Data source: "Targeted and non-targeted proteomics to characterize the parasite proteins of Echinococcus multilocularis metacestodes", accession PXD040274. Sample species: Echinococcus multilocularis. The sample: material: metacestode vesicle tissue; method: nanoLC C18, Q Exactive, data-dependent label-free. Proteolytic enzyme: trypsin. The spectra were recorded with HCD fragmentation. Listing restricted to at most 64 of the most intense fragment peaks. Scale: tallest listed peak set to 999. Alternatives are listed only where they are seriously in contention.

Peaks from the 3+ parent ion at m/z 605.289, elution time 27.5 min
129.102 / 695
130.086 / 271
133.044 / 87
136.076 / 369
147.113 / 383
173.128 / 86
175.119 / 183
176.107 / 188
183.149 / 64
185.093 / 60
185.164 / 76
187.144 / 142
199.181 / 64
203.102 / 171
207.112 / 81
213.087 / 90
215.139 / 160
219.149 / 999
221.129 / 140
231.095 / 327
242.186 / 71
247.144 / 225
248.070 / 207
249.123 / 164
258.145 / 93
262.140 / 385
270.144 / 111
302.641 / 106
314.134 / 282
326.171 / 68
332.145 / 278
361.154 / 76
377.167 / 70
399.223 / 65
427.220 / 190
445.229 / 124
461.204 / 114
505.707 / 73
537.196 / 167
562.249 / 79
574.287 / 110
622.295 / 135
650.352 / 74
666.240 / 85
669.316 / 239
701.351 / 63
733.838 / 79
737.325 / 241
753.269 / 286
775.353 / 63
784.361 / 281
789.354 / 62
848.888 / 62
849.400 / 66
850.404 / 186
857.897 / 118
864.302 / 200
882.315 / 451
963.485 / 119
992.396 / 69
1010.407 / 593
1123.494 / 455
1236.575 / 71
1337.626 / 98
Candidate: VFTETIIKESEC[Carbamidomethyl]DDK (0.99)
Chemical formula: C77H124N18O30S | Calculated monoisotopic mass: 1812.8451 Da | Share of listed intensity explained: 73% | Bonds covered: 14 of 14 | Protein: Calpain (EmuJ_000719700, A0A068YBR8)
Matched peaks:
y1-H2O+ 129.102
y1-NH3+ 130.086
C(cam) immonium 133.044
y1+ 147.113
int. TI-CO 187.144
int. TE-CO 203.102
int. TE-H2O 213.087
int. TI 215.139
a2+ 219.149
int. FT-CO 221.129
int. TE 231.095
int. IK 242.186
b2+ 247.144
int. FT 249.123
int. KE 258.145
y2+ 262.140
int. TET-H2O 314.134
int. TET 332.145
y3+ 377.167
int. TETI 445.229
y8++ 505.707
y4+ 537.196
y9++ 562.249
y5+ 666.240
y11++ 669.316
y12++ 733.838
y6+ 753.269
y13-H2O++ 775.353
y13++ 784.361
y14-H2O++ 848.888
y14++ 857.897
y7-H2O+ 864.302
y7+ 882.315
y8-H2O+ 992.396
y8+ 1010.407
y9+ 1123.494
y10+ 1236.575
y11+ 1337.626